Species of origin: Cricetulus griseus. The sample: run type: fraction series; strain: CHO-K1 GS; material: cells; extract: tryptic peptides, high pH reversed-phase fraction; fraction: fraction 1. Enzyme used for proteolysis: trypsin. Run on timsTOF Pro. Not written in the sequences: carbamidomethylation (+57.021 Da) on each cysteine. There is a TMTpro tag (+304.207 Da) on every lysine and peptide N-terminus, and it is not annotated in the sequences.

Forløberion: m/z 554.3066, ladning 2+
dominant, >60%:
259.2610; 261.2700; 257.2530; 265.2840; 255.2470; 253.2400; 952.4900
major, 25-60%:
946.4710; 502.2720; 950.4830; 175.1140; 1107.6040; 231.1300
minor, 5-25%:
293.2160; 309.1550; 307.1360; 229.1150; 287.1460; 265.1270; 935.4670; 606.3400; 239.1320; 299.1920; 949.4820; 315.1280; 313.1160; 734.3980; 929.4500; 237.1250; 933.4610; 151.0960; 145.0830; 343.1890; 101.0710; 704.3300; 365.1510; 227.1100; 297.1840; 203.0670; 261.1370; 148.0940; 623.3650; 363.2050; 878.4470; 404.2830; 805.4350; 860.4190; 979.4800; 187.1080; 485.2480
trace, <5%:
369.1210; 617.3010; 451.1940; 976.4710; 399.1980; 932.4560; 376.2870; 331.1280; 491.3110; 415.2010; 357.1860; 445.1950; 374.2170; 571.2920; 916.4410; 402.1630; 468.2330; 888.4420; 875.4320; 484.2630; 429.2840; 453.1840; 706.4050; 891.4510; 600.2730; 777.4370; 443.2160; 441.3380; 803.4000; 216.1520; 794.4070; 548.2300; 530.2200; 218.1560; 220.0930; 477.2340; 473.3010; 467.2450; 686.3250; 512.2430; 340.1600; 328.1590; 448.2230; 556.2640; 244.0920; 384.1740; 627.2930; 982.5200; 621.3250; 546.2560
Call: VSDQAQR (prob. 90%)
Modifications: only the fixed ones
Mass error: -1.6 ppm
Precursor neutral mass: 1106.599 Da
Residues the ladder does not order: Q6-R7
Peak annotations: 502.2720 (y4+); 1107.6040 (parent+); 309.1550 (y5++); 606.3400 (b3+); 734.3980 (b4+); 101.0710 (imm Q); 704.3300 (y6+); 404.2830 (b1+); 805.4350 (b5+); 485.2480 (y4-NH3+); 617.3010 (y5+); 376.2870 (a1+); 491.3110 (b2+); 357.1860 (y3-NH3+); 374.2170 (y3+); 484.2630 (y4-H2O+); 706.4050 (a4+); 600.2730 (y5-NH3+); 777.4370 (a5+); 473.3010 (b2-H2O+); 686.3250 (y6-H2O+)